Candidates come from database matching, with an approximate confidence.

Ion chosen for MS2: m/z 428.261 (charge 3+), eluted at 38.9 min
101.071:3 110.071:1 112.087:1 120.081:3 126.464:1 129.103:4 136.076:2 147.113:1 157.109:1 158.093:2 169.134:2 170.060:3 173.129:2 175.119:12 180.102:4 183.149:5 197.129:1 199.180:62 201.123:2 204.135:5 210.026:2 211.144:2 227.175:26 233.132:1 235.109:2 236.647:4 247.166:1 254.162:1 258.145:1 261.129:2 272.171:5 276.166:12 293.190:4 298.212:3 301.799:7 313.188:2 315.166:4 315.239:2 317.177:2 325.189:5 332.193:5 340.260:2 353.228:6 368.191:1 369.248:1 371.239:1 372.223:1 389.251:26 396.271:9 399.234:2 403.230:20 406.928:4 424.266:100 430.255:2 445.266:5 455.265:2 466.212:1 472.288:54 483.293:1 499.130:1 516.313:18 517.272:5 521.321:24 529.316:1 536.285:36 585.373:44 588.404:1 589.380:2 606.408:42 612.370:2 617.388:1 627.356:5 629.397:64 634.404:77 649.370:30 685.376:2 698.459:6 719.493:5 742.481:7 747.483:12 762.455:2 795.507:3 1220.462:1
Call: RPVAPIIM(+15.99)ITR - 0.99
Mods: oxidation on M8 | Cleavages seen: 9 of 10 | Species: Sordaria macrospora | Residues whose order the peaks leave open: R1-P2
Matched peaks: y1+ 175.119, y2+ 276.166, y3+ 389.251, y4+ 536.285, y5+ 649.370, y5++ 325.189, y6+ 762.455, y7++ 430.255, b2+ 254.162, b3+ 353.228, b4+ 424.266, b5+ 521.321, b6+ 634.404, b7+ 747.483, y1-H2O+ 157.109, y1-NH3+ 158.093, y3-H2O+ 371.239, y3-NH3+ 372.223, y4-CH4SO+ 472.288, y5-CH4SO+ 585.373, y5-CH4SO++ 293.190, y6-CH4SO+ 698.459, y7-CH4SO+ 795.507, a4+ 396.271, a6+ 606.408, a7+ 719.493, precursor-CH4SO+++ 406.928, internal PV-CO 169.134, internal PI-CO 183.149, internal PV 197.129, internal II-CO 199.180, internal PI 211.144, internal II 227.175, internal IM(+15.99)-CO 233.132, internal IM(+15.99) 261.129, Imm-R-NH3 112.087

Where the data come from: Species sampled: Sordaria macrospora. Recorded for this sample: strain: R19027 (wild type); genotype: wild type; genome: PRJNA391581; material: mycelium; time: 7 days; medium: BMM liquid medium; method: trypsin digestion, pH 8. For digestion, trypsin was used.